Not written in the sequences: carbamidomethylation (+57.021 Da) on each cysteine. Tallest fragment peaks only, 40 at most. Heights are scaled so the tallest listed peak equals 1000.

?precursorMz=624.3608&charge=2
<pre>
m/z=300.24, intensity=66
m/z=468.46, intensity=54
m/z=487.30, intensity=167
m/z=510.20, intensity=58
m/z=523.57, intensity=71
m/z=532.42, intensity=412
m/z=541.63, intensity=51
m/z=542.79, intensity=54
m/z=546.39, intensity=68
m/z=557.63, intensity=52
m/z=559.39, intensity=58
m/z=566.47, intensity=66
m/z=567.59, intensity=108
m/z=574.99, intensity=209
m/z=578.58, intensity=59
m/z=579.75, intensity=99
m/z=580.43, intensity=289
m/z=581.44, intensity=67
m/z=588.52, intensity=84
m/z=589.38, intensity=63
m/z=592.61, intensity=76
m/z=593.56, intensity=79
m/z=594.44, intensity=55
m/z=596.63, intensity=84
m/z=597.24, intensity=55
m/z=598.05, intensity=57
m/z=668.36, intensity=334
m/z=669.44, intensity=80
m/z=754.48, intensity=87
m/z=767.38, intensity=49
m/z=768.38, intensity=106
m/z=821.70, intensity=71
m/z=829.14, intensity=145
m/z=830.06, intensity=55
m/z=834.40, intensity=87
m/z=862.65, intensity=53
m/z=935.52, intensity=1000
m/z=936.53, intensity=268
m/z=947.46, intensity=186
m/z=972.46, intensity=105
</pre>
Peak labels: y9 at 935.52, y10++ at 532.42, y6 at 668.36, b6 at 580.43, y9 isotope at 936.53, y6 isotope at 669.44, b6 isotope at 581.44, y9++ at 468.46, y7 at 767.38
Suggested sequence: LAKPAVPFGGKY 85%
Modified residues: none; Molecular formula: C61H94N14O14; Error: -0.3 ppm; Bond coverage: 4 of 11; Precursor neutral mass: 1246.707 Da; Residues whose order the peaks leave open: L1-A2, P4-A5, P7-Y12

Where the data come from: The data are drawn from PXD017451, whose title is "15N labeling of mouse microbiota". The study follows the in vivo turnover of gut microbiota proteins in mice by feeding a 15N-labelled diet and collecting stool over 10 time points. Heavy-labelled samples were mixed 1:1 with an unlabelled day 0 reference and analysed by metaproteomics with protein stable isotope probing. Conditions of this sample: organism: Mus musculus gut microbiota; material: stool; treatment: 15N-labelled diet; mixture: labelled sample plus unlabelled day 0 reference. Digestion: trypsin. Spectra were recorded on LTQ Orbitrap Elite using CID fragmentation. Fragment tolerance: 0.5 m/z.